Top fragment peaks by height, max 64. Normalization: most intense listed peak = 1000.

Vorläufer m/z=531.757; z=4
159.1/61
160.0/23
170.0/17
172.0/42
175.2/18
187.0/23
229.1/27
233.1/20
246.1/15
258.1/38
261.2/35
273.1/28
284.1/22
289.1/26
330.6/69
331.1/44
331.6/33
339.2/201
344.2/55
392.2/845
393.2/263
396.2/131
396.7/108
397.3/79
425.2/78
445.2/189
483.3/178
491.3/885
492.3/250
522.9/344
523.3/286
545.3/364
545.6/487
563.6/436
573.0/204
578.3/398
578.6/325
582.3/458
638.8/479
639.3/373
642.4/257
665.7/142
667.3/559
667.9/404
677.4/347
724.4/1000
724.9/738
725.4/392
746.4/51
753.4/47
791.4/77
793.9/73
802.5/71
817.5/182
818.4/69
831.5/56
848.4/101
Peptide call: HGLDNYRGYSLGNWVCAAK
Chance of being right: 0.90
Formula: C94H138N28O27S
Calculated monoisotopic mass: 2123.0007 Da
Source protein: Lysozyme C (LYZ, P00698)
Protein positions: 33-51
Species: Gallus gallus
Order not shown by the fragments: H1-S10, A17-K19
Annotation:
- y3 +AAK, 289.1
- y4 +C, 392.2
- y5 +V, 491.3
- y6 +W, 677.4
- y6^2, 339.2
- y7 +N, 791.4
- y7^2, 396.2
- y8 +G, 848.4
- b10^2, 582.3
- b11^2 +L, 638.8
- b12^2 +G, 667.3
- b12^3, 445.2
- b13^2 +N, 724.4
- b13^3, 483.3
- b14^2 +W, 817.5
- b14^3, 545.6
- b15^3 +V, 578.3
- y8-17, 831.5
- immonium W, 159.1
- y4+i, 393.2
- y5+i, 492.3

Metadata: Origin (species): Acidithiobacillus caldus. Proteins were digested with trypsin. Instrument used: LTQ Orbitrap Elite. The fragment scans are low resolution (about ±0.5 m/z).